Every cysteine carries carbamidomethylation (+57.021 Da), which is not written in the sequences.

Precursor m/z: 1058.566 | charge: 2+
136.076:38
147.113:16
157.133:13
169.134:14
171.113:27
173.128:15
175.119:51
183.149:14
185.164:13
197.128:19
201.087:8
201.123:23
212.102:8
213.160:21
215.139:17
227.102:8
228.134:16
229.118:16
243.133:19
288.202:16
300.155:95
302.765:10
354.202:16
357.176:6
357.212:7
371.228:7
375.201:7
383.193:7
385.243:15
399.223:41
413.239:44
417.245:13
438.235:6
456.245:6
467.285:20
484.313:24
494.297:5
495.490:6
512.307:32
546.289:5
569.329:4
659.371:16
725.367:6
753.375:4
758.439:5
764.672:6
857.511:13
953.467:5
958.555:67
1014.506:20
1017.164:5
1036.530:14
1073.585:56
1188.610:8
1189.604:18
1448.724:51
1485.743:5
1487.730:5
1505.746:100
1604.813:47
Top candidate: LGELVVGPYDN[+0.9840]TVVLEELR (prob. 99%)
Chemical formula: C95H154N22O32 | Theoretical neutral mass: 2115.1100 Da | Explained intensity: 74% | Source protein: Collagen alpha-1(XII) chain (COL12A1, Q99715) | Location: 1130-1148 | Protein's organism: Homo sapiens | Neutral mass: 2115.117 Da
Identified fragments: 1505.746: y13; 300.155: b3; 958.555: y8; 1073.585: y9; 1448.724: y12; 175.119: y1; 1604.813: y14; 413.239: b4; 399.223: internal GELV; 136.076: immonium Y; 512.307: b5; 171.113: b2; 484.313: a5; 201.123: internal TV; 213.160: internal LV; 243.133: internal EL; 215.139: internal EL-CO; 288.202: y2; 659.371: y5; 173.128: internal TV-CO; 385.243: a4; 857.511: y7; 185.164: internal LV-CO; 417.245: y3; 1188.610: y10; 494.297: b5-H2O; 758.439: y6; 1487.730: y13-H2O; 546.289: y4; 753.375: y13²⁺

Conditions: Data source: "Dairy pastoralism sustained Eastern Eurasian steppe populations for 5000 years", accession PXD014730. Species: Homo sapiens. Sample conditions: material: dental calculus; extract: demineralized, SP3 protein extraction. enzyme=trypsin. The instrument was Q Exactive.